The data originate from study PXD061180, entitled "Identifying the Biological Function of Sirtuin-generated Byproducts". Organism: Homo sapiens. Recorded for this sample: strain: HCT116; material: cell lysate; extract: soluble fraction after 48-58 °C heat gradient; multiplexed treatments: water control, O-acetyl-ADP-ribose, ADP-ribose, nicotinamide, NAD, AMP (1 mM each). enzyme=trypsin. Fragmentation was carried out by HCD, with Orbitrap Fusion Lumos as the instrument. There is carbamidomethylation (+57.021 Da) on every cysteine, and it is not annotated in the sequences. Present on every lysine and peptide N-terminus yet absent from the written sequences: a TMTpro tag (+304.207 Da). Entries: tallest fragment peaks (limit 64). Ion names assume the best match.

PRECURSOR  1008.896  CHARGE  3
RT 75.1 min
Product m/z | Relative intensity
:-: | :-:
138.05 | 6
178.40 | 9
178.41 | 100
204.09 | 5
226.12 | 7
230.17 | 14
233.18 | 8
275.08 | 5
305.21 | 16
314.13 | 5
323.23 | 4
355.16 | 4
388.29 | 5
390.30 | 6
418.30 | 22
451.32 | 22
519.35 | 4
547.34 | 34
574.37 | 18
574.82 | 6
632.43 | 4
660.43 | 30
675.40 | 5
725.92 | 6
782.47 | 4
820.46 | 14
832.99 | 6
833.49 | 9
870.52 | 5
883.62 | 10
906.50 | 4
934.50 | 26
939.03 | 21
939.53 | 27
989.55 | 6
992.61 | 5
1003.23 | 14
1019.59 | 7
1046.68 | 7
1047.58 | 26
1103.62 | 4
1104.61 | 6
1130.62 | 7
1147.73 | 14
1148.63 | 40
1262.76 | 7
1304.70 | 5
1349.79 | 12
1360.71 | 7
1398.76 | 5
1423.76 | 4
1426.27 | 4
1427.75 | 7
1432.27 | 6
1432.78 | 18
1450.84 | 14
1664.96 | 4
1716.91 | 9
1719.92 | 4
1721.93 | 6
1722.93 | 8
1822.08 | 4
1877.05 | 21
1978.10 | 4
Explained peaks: y1 +K 451.32, y2 +K 883.62, y3 +Y 1046.68, y4 +T 1147.73, y4++ 574.37, y5 +D 1262.76, y6 +S 1349.79, y6++ 675.40, y7 +T 1450.84, y7++ 725.92, y8++ +L 782.47, y9 +T 1664.96, y9++ 832.99, y11 +PD 1877.05, y11++ 939.03, y12 +T 1978.10, y12++ 989.55, b1 +L 418.30, b2 +E 547.34, b3 +I 660.43, b4 +C 820.46, b5 +N 934.50, b6 +L 1047.58, b7 +T 1148.63, b9 +PD 1360.71, b7-H2O 1130.62, a1 390.30, a2 519.35, a3 632.43, a5 906.50, a6 1019.59, p-NH3+++ 1003.23, int. CN 275.08, int. TPD 314.13, tag ion 305.21, y9++ iso1 833.49, y11++ iso1 939.53
Top hit: LEICNLTPDTLTSDTYKK (99%)
Modifications: only the fixed ones; Molecular formula: C115[13C]21H225N25[15N]6O42S; Intensity explained: 65%; Precursor neutral mass: 3023.666 Da; Order taken from the database: P8-D9